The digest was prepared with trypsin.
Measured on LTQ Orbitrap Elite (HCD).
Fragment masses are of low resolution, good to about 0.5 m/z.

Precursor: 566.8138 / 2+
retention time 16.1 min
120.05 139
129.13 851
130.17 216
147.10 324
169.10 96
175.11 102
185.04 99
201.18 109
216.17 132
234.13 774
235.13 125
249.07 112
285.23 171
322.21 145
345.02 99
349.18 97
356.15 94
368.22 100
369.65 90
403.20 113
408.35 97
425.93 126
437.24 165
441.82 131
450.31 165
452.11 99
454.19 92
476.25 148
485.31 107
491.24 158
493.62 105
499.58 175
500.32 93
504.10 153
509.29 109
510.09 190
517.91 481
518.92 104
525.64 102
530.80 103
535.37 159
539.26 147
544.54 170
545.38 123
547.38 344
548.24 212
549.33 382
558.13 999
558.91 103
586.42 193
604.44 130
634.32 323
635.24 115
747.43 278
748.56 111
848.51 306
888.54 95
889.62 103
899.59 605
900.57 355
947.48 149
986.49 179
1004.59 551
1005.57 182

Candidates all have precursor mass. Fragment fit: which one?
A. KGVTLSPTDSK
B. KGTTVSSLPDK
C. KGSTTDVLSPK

KGVTLSPTDSK, option A.

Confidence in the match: firm
Annotated peaks:
- y1, 147.10
- y2, 234.13
- y3, 349.18
- y4, 450.31
- y5, 547.38
- y6, 634.32
- y7, 747.43
- y8, 848.51
- y9, 947.48
- y10, 1004.59
- b3, 285.23
- b6, 586.42
- b9, 899.59
- b10, 986.49
- y1-H2O, 129.13
- y2-H2O, 216.17
- b2-NH3, 169.10
- b4-H2O, 368.22
- p-H2O 2+, 558.13
- y6 isotope, 635.24
- y7 isotope, 748.56
- b9 isotope, 900.57
- y10 isotope, 1005.57